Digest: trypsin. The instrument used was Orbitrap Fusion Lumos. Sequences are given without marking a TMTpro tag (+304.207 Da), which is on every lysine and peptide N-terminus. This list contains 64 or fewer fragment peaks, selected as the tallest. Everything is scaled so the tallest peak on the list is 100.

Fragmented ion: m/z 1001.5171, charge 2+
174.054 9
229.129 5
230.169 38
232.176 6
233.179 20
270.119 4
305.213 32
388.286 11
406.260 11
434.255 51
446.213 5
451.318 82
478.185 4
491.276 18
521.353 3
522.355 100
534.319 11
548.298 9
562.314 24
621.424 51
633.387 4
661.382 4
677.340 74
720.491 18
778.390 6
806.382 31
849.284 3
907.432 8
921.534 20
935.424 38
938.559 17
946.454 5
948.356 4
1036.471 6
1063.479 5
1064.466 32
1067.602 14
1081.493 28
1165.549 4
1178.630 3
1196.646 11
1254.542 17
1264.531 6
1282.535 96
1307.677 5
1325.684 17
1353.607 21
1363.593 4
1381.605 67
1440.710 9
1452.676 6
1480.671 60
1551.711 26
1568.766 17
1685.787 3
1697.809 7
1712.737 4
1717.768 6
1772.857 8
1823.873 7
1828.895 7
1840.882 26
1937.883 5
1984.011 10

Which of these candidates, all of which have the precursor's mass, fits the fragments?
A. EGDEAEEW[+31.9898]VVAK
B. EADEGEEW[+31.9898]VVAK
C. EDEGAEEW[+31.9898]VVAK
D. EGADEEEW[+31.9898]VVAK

D, i.e. EGADEEEW[+31.9898]VVAK. Matched b and y ions stand at 17 for A, 16 for B, 16 for C and 21 for D.

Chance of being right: 90%
Annotation:
522.355 → y_2
1282.535 → b_8
451.318 → y_1
677.340 → b_4
1381.605 → b_9
1480.671 → b_10
434.255 → b_1
621.424 → y_3
935.424 → b_6
1064.466 → b_7
305.213 → intact tag
806.382 → b_5
1551.711 → b_11
562.314 → b_3
1353.607 → a_9
921.534 → y_5-NH3
491.276 → b_2
720.491 → y_4
1254.542 → a_8
938.559 → y_5
1325.684 → y_8
1568.766 → y_11
1067.602 → y_6
406.260 → a_1
534.319 → a_3
1196.646 → y_7
1440.710 → y_9
907.432 → a_6
1264.531 → b_8-H2O
1036.471 → a_7
1452.676 → a_10
778.390 → a_5
1307.677 → y_8-H2O
1363.593 → b_9-H2O
1178.630 → y_7-H2O